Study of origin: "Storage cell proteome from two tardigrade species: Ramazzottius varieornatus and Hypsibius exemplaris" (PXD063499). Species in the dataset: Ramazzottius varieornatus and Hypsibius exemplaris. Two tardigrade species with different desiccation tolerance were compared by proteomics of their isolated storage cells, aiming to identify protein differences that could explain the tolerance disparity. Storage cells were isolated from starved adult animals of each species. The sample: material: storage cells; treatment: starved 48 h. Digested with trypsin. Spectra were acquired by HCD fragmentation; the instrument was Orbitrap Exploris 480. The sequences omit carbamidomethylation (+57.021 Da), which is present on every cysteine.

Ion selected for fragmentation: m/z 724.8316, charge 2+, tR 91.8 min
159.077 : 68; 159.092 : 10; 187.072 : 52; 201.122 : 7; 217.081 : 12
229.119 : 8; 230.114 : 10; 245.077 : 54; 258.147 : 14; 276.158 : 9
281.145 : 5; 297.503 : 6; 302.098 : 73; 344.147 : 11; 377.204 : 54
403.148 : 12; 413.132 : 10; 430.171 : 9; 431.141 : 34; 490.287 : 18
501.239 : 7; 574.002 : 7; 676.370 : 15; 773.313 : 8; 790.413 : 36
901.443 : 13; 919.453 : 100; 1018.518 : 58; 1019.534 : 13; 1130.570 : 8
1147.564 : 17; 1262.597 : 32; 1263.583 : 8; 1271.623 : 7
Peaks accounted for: 276.158 = y2; 377.204 = y3; 490.287 = y4; 676.370 = y5; 790.413 = y6; 919.453 = y7; 1018.518 = y8; 1147.564 = y9; 1262.597 = y10; 187.072 = b2; 302.098 = b3; 431.141 = b4; 258.147 = y2-H2O; 901.443 = y7-H2O; 413.132 = b4-H2O; 159.077 = a2; 403.148 = a4; 201.122 = EV-CO internal; 217.081 = DE-CO internal; 229.119 = EV internal; 245.077 = DE internal; 344.147 = DEV internal; 430.171 = ENW internal; 159.092 = immonium W
Possible peptides: {"DADEVENWITEK": "99%"}
PTMs: none; Chemical formula: C62H93N15O25; Theoretical neutral mass: 1447.6467 Da; Error: +1.3 ppm; Bonds covered: 9 of 11; Protein's organism: Ramazzottius varieornatus; Measured neutral mass: 1447.649 Da